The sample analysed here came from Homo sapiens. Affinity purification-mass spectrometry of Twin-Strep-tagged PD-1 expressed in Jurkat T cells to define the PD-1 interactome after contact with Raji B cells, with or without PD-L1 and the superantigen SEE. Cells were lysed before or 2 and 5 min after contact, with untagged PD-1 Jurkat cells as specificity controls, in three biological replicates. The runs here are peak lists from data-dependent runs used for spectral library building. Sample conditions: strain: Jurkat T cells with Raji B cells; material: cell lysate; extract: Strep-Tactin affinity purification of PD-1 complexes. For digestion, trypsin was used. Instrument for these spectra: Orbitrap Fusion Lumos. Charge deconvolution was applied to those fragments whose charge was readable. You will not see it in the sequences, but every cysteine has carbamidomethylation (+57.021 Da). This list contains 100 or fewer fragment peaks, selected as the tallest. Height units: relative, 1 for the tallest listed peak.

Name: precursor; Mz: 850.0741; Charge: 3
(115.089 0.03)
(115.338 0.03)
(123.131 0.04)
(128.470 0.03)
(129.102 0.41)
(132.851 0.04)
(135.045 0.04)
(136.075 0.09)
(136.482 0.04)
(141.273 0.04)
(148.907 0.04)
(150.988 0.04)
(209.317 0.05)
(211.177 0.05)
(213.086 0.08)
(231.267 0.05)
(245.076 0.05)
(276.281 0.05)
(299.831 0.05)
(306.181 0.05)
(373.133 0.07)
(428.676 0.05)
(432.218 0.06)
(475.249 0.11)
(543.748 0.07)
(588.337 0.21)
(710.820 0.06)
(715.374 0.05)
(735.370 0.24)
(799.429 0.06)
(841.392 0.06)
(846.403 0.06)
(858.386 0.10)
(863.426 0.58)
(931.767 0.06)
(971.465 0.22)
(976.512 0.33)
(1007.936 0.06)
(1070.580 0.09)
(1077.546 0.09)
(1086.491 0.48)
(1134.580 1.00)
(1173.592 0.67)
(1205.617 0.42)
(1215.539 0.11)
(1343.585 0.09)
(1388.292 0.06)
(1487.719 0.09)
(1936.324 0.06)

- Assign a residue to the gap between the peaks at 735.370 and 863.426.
  With a residue mass of 128.059, glutamine (Q) matches the gap of 128.056.

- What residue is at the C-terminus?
  That is lysine (K).

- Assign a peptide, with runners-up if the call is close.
    VKDQEEELDEQAGTIQM[Oxidation]LEQAK, probability 0.99

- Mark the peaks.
  1134.580 is y10, 863.426 is y7, 1086.491 is b9, 1205.617 is y11, 129.102 is y1-H2O, 976.512 is y8, 735.370 is y6, 971.465 is b8, 588.337 is y5, 1215.539 is b10, 475.249 is y4, 858.386 is b7, 1070.580 is y10-CH4SO, 1343.585 is b11, 373.133 is internal DQE, 543.748 is b9²⁺, 846.403 is y7-NH3, 799.429 is y7-CH4SO, 432.218 is y7²⁺, 245.076 is internal DE

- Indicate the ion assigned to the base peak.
  The ion at m/z 1134.580 is y10, corresponding to the last 10 residues (GTIQMLEQAK), charge 1+.

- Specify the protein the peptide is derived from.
  Unconventional myosin-XVIIIa (MYO18A, Q92614), residues 1551 to 1572.